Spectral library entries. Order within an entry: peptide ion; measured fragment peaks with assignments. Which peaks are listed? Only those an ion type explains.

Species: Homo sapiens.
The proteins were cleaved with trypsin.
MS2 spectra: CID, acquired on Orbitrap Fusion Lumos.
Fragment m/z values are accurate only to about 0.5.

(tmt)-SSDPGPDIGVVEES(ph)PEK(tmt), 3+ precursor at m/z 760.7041
  376.2 / 59 y1
  499.8 / 30 b8(2+)
  505.2 / 27 y2
  514.3 / 46 y6(2+)
  519.5 / 63 b9-H2O(2+)
  528.2 / 59 b9(2+)
  563.7 / 39 y7(2+)
  577.8 / 100 b10(2+)
  588.3 / 17 a4
  602.3 / 78 y3
  603.3 / 23 y3 isotope
  627.5 / 84 b11(2+)
  881.3 / 16 y5-NH3 or y14(2+)
  885.4 / 43 b7
  998.5 / 45 b8
  1028.5 / 17 y7-H3PO4
  1055.4 / 24 b9
  1126.4 / 18 y7
  1154.6 / 64 b10
  1253.8 / 57 b11
How sure: 99%

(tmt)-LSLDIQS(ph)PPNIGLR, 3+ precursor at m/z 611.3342
  345.3 / 21 y3
  383.7 / 83 y7(2+)
  418.3 / 42 y8-H3PO4(2+)
  458.4 / 9 y4 or y8-H2O(2+)
  467.4 / 12 y8(2+)
  482.3 / 11 y9-H3PO4(2+)
  484.8 / 100 b7-H3PO4(2+)
  531.4 / 23 y9(2+)
  533.4 / 16 b8-H3PO4(2+)
  538.8 / 15 y10-H3PO4(2+)
  543.4 / 6 b3
  658.3 / 56 b4
  659.3 / 7 b4 isotope
  669.3 / 22 y6
  670.3 / 6 y6 isotope
  744.4 / 47 b11(2+)
  766.3 / 59 y7
  767.4 / 9 y7 isotope
  771.4 / 42 b5
  780.5 / 11 b13-H3PO4(2+)
  899.4 / 21 b6
  933.3 / 15 y8
How sure: 99%